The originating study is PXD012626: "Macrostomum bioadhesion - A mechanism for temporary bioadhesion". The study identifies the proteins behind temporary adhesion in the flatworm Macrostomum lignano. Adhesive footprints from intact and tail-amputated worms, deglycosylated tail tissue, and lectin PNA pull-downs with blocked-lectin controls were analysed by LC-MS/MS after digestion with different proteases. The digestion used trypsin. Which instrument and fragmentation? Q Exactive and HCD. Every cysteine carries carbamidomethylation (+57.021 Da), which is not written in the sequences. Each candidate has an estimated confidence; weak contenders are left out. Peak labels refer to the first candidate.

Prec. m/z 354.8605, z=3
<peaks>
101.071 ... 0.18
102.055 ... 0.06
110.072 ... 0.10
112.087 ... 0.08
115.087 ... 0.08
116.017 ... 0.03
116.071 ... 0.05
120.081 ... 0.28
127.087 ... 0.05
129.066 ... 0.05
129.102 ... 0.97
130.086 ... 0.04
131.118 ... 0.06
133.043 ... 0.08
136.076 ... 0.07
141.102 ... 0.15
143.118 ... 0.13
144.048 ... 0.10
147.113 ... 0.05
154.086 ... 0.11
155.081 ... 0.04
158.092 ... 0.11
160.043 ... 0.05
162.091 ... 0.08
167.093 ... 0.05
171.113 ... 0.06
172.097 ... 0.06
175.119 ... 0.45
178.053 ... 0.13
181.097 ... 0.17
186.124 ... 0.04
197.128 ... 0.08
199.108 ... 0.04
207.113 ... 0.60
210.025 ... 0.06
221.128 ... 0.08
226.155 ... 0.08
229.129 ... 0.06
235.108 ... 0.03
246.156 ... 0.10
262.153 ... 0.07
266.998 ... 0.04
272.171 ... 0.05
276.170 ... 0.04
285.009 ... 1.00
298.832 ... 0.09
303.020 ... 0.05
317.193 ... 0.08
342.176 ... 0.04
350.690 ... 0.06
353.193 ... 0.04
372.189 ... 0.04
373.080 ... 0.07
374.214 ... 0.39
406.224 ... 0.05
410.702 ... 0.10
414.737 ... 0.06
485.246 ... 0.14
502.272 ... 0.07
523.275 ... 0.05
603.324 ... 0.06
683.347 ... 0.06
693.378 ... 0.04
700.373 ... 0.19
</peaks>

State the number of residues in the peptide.
The peptide has 10 residues.

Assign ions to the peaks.
| m/z | ion |
|---|---|
| 175.119 | y1 +R |
| 246.156 | y2 +A |
| 317.193 | y3 +A |
| 374.214 | y4 +G |
| 502.272 | y5 +Q |
| 603.324 | y6 +T |
| 700.373 | y7 +P |
| 350.690 | y7^2+ |
| 414.737 | y8^2+ +K |
| 235.108 | b2 +SF |
| 158.092 | y1-17 |
| 229.129 | y2-17 |
| 485.246 | y5-17 |
| 683.347 | y7-17 |
| 342.176 | y7-17^2+ |
| 406.224 | y8-17^2+ |
| 207.113 | a2 |
| 101.071 | immonium Q |
| 112.087 | immonium R-17 |
| 120.081 | immonium F |

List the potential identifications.
#1 SFKPTQGAAR | 99%